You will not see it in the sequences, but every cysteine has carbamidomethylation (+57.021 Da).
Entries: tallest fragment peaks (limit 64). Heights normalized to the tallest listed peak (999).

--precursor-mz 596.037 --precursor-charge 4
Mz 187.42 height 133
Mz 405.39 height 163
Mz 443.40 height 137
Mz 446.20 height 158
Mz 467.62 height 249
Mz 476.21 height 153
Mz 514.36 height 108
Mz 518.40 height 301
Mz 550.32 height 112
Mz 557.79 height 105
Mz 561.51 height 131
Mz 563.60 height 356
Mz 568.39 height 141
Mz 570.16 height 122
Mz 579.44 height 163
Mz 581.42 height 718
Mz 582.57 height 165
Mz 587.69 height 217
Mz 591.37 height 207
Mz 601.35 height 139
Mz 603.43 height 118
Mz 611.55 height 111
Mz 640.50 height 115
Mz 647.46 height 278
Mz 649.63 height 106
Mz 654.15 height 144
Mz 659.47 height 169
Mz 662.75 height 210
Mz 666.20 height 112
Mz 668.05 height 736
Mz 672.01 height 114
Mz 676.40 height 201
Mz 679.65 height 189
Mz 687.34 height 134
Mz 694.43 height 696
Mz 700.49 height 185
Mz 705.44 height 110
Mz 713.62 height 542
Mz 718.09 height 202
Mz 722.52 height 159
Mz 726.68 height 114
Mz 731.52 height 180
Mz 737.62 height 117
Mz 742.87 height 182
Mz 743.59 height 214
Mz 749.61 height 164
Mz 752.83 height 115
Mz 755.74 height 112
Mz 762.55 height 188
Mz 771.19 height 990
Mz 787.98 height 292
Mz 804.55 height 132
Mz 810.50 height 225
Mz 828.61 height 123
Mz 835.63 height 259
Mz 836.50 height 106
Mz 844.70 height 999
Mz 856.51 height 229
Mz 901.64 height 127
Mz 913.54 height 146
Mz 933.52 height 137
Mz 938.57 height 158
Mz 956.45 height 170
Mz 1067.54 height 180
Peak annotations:
* 405.39 = y3 +TER
* 518.40 = y4 +I
* 647.46 = y5 +E
* 810.50 = y6 +Y
* 938.57 = y7 +K
* 1067.54 = y8 +E
* 713.62 = y11²⁺ +TEK
* 771.19 = y12²⁺ +D
* 844.70 = y13²⁺ +F
* 563.60 = y13³⁺
* 581.42 = b5
* 694.43 = b6 +I
* 956.45 = b8 +FD
* 722.52 = b12²⁺
* 676.40 = b6-H2O
* 582.57 = b5 iso1
Shortlist:
1. HQEGEIFDTEKEKYEITER | 99%
Modified residues: none; Elemental formula: C103H157N27O38; Cleavages seen: 10 of 18; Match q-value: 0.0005; From protein: 60S ribosomal protein L6 (RPL6, A0A6J0UA83); Position in protein: 199-217; Organism: Pogona vitticeps; Neutral mass: 2380.119 Da

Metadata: Biological source: Pogona vitticeps. Enzyme used for proteolysis: trypsin. Run on Orbitrap Fusion Lumos. Fragment masses are of low resolution, good to about 0.5 m/z.